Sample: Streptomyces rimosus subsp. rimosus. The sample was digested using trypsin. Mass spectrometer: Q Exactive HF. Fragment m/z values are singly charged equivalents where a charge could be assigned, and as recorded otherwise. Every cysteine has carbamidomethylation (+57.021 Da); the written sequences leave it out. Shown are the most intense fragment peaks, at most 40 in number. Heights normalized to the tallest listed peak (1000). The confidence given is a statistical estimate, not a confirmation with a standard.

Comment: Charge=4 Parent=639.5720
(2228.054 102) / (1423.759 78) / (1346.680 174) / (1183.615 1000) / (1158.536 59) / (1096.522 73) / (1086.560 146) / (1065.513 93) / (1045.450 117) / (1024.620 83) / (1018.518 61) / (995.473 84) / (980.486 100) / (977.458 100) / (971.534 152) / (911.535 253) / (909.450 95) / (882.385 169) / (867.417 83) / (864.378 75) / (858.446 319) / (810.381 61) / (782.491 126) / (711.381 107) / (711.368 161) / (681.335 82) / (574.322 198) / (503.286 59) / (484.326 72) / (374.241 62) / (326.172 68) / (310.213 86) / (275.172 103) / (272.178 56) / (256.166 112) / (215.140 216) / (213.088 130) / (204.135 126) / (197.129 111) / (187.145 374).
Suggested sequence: LTIWGNHSATQYPDIFHAEVAGK (99%)
Modifications: none
Chemical formula: C117H171N31O34
Intensity explained: 63%
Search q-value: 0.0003
Organism: Streptomyces rimosus
Neutral mass: 2554.259 Da
Assignments:
1183.615,y11
187.145,a2
858.446,y8
215.140,b2
574.322,y6
1346.680,y12
971.534,y9
1086.560,y10
213.088,internal PD
204.135,y2
197.129,b2-H2O
711.381,y7
275.172,y3
2228.054,y20
310.213,b3-H2O
681.335,y19 3+
326.172,internal PDI
374.241,y4
503.286,y5